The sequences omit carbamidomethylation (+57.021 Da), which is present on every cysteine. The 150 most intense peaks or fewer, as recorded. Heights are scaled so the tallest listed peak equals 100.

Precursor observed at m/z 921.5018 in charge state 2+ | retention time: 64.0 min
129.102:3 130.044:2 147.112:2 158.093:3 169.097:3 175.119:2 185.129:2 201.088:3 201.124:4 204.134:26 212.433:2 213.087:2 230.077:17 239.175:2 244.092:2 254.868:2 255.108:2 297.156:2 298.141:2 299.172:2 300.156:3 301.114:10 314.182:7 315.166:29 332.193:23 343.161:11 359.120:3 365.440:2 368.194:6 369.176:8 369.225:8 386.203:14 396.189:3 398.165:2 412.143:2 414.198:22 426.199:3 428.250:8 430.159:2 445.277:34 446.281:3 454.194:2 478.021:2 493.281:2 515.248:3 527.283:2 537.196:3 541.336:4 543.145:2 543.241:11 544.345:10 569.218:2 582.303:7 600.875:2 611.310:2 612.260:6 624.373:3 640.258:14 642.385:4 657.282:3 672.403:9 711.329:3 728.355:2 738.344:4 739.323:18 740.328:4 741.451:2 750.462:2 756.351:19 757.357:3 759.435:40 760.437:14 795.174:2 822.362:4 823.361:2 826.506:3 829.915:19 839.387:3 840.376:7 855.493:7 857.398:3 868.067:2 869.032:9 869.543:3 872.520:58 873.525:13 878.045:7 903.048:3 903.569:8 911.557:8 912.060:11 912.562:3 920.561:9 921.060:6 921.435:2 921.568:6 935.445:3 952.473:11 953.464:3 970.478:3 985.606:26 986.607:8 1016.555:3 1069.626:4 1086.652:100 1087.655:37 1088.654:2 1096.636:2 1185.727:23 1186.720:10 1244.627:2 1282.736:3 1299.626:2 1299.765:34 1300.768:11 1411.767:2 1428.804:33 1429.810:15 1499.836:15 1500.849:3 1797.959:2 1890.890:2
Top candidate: GGDLAENVTILSQVLQGK
Match probability: 99%
Modifications: none; Chemical formula: C79H136N22O28; Monoisotopic mass: 1840.9894 Da; Precursor error: -0.2 ppm; Bonds covered: 15 of 17; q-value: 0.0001; From protein: Anthranilate phosphoribosyltransferase (trpD, P73617); Neutral mass: 1840.989 Da; Order not shown by the fragments: G1-D3
Peak assignments: 129.102 y1-H2O | 147.112 y1 | 185.129 internal LA | 201.088 internal AE | 201.124 internal VT | 204.134 y2 | 230.077 b3 | 244.092 internal EN | 299.172 internal LQG | 300.156 internal DLA | 314.182 y3-H2O | 315.166 y3-NH3 | 332.193 y3 | 343.161 b4 | 386.203 a5 | 396.189 b5-H2O | 414.198 b5 | 428.250 y4-NH3 | 445.277 y4 | 446.281 y4 iso1 | 515.248 a6 | 543.241 b6 | 544.345 y5 | 640.258 b7-NH3 | 657.282 b7 | 672.403 y6 | 728.355 a8 | 738.344 b8-H2O | 739.323 b8-NH3 | 740.328 b8-NH3 iso1 | 756.351 b8 | 757.357 b8 iso1 | 759.435 y7 | 760.437 y7 iso1 | 839.387 b9-H2O | 840.376 b9-NH3 | 855.493 y8-NH3 | 857.398 b9 | 872.520 y8 | 873.525 y8 iso1 | 952.473 b10-H2O | 953.464 b10-NH3 | 970.478 b10 | 985.606 y9 | 986.607 y9 iso1 | 1069.626 y10-NH3 | 1086.652 y10 | 1087.655 y10 iso1 | 1088.654 y10 iso2 | 1185.727 y11 | 1282.736 y12-NH3 | 1299.765 y12 | 1300.768 y12 iso1 | 1411.767 y13-NH3 | 1428.804 y13 | 1429.810 y13 iso1 | 1499.836 y14 | 1500.849 y14 iso1

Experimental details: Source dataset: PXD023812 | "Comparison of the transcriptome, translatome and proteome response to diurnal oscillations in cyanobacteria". The biological material was derived from Synechocystis sp. PCC 6803 substr. GT-I. Experimental condition: strain: PCC 6803 substrain GT-I; material: cells; medium: BG-11; setting: turbidostat photobioreactor, artificial day-night light regime, 7% CO2. The protein sample was treated with trypsin for digestion. Fragment spectra were generated by HCD and measured on Q Exactive HF.